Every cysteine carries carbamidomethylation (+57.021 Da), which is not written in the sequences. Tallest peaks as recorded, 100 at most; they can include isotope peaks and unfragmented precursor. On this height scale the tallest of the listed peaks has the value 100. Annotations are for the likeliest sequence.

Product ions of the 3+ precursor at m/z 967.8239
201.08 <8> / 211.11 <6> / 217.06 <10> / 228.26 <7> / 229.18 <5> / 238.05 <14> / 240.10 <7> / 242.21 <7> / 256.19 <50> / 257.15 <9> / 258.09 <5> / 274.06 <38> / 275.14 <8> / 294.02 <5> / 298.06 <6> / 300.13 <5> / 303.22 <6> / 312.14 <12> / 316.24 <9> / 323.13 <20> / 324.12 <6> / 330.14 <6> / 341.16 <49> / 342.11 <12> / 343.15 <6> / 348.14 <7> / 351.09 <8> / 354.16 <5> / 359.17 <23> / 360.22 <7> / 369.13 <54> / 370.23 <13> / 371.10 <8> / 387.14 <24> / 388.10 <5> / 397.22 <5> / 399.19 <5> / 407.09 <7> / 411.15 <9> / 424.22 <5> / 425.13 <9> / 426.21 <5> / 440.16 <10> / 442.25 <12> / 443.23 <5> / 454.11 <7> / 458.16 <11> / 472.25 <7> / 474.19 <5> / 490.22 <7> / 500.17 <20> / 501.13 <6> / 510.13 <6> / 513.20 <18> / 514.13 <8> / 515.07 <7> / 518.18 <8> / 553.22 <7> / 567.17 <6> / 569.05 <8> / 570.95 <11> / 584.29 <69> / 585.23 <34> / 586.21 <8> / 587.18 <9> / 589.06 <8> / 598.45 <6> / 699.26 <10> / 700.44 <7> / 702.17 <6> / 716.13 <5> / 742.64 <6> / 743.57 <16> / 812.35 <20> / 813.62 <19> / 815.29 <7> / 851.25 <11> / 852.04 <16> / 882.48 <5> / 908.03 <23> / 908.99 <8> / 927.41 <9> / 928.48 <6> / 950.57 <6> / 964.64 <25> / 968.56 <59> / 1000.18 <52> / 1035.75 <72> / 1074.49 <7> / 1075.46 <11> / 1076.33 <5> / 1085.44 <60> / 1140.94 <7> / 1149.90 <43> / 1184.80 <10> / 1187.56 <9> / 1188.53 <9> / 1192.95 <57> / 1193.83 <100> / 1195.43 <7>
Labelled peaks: 303.22: y2; 513.20: y4; 584.29: y5; 699.26: y6; 812.35: y7; 927.41: y8; 1074.49: y9; 1187.56: y10; 851.25: y14²⁺; 1192.95: y21²⁺; 274.06: b3; 387.14: b4; 518.18: b5; 399.19: y3-NH3; 1075.46: y19-H2O²⁺; 369.13: b4-H2O; 500.17: b5-H2O; 587.18: b6-H2O; 815.29: b8-H2O; 370.23: b4-H2O+i; 388.10: b4+i; 501.13: b5-H2O+i; 514.13: y4+i; 585.23: y5+i; 928.48: y8+i
Leading candidate: EGSIMSEVAAIISEHCLFDLDAPIKR
Chance of being right: 99%
Close rivals: nothing close
Mass error: +3.0 ppm
Cleavages seen: 12 of 25
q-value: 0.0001
Protein match: 2-oxoisovalerate dehydrogenase subunit beta (bfmBAB, P37941)
Location: 266-291
Residues the ladder does not order: E1-S3, S6-I12, S13-C16, P23-I24, K25-R26

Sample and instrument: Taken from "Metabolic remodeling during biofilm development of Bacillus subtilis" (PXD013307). Sample from Bacillus subtilis subsp. subtilis NCIB 3610 = ATCC 6051 = DSM 10. Conditions of this sample: strain: NCIB 3610; material: pellicle biofilm cells; time: 32 h. Digestion enzyme: trypsin. Peptide fragmentation: HCD. Expect fragment mass errors of up to 0.5 m/z.